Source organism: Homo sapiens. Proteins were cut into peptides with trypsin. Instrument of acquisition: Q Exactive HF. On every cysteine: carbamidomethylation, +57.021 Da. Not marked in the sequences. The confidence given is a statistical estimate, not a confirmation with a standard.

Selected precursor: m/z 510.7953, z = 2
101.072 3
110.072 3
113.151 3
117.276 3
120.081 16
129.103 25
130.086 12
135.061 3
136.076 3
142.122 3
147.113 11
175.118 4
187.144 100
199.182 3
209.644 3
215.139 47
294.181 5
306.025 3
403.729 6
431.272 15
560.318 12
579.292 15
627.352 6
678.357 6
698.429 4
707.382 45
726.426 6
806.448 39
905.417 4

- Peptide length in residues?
  Peptide length = 8 residues.

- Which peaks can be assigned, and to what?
  - 147.113: y1 +K
- 431.272: y3 +QR
- 560.318: y4 +E
- 707.382: y5 +F
- 806.448: y6 +V
- 403.729: y6^2+
- 215.139: b2 +TL
- 129.103: y1-H2O
- 130.086: y1-NH3
- 187.144: a2
- 101.072: Q immonium
- 120.081: F immonium

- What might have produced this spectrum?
  TLVFEQRK
Match probability: 99%

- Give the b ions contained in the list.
  b2.

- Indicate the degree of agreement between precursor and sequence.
  Since the calculated m/z is 510.7955, the error works out to -0.3 ppm.